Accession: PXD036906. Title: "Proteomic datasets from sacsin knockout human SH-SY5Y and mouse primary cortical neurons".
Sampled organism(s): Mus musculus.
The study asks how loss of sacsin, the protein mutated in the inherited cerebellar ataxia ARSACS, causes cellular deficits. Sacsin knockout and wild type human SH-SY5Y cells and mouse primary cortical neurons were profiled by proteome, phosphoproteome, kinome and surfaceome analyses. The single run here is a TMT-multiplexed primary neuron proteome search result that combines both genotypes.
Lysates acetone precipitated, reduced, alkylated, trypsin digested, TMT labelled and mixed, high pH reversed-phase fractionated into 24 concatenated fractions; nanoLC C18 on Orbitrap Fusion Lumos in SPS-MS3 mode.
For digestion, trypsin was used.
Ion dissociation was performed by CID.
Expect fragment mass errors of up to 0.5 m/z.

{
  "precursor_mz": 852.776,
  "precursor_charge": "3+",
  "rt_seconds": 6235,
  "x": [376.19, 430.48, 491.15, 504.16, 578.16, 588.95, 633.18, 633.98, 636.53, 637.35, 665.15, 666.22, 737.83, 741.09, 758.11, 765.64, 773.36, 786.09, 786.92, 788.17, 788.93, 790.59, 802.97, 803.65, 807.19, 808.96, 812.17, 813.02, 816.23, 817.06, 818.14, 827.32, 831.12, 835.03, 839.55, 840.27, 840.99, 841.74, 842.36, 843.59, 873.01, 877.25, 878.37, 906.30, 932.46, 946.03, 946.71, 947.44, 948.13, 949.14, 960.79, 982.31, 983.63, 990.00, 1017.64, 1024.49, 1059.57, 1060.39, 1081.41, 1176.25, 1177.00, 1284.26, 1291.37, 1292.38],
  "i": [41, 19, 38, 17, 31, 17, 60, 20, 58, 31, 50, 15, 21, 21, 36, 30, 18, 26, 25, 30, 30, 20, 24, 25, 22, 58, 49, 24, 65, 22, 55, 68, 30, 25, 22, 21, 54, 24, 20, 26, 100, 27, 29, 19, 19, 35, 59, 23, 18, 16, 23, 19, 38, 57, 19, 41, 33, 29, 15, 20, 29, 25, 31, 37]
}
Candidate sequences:
1. (tmt)-LTIFDEEVDPDAGLFSSDK(tmt): probable, 90%
Modified residues: a TMT 6/10/11-plex tag on the N-terminus and a TMT 6/10/11-plex tag on K19; Chemical formula: C109[13C]8H180N22[15N]2O39; Bonds covered: 8 of 18; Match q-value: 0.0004; Precursor neutral mass: 2555.306 Da; Order not fixed by the main ion series: L1-D9, P10-A12
Labelled peaks: 376.19 (y1), 491.15 (y2), 578.16 (y3), 633.18 (y10^2+), 665.15 (y4), 666.22 (y4 iso1), 788.17 (b12^2+), 807.19 (b13-H2O^2+), 812.17 (y5), 813.02 (y5 iso1), 816.23 (b13^2+), 873.01 (b14^2+), 946.71 (b15^2+), 982.31 (y7), 990.00 (b16^2+), 1024.49 (b17-H2O^2+), 1291.37 (b9)